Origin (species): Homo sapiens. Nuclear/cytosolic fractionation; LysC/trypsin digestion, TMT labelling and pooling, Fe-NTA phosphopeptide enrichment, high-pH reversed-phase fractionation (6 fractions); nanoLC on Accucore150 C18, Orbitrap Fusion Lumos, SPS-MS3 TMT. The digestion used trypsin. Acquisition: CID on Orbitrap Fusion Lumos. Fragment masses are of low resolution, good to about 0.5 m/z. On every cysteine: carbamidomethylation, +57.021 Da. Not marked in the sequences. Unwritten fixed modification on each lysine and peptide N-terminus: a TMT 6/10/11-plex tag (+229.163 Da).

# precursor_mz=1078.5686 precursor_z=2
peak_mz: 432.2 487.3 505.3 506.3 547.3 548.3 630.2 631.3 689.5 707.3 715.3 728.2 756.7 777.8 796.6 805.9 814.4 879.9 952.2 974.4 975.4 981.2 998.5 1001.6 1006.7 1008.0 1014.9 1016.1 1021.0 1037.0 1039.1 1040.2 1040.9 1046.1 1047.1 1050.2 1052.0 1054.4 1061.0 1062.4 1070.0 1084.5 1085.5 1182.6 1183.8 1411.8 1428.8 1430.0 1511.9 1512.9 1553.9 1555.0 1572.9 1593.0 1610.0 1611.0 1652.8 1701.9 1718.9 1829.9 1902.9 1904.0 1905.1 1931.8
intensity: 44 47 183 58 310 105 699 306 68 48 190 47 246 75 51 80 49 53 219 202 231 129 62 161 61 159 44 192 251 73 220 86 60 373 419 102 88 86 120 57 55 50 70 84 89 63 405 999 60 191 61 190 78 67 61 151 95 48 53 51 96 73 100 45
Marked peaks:
* 505.3 = y2
* 707.3 = y4
* 974.4 = y7
* 1428.8 = y9
* 715.3 = y9^2
* 1610.0 = y10
* 432.2 = b2
* 547.3 = b3
* 728.2 = b4
* 1182.6 = b6
* 487.3 = y2-18
* 689.5 = y4-18
* 1411.8 = y9-17
* 1511.9 = y10-98
* 756.7 = y10-98^2
* 630.2 = b4-98
* 1084.5 = b6-98
* 1553.9 = b11-98
* 506.3 = y2 iso1
* 548.3 = b3 iso1
* 631.3 = b4-98 iso1
Best candidate: AMDT(ph)PKPAVSDEK (prob. 0.99)
Modified residues: phosphorylation on T4; Formula: C82[13C]12H158N18[15N]3O31PS; Precursor mass error: +1.0 ppm; Share of listed intensity explained: 36%; Protein match: Proliferation marker protein Ki-67 (MKI67, P46013); Neutral mass: 2155.123 Da; Residues whose order the peaks leave open: A1-M2, P5-K6, P7-V9, S10-D11, E12-K13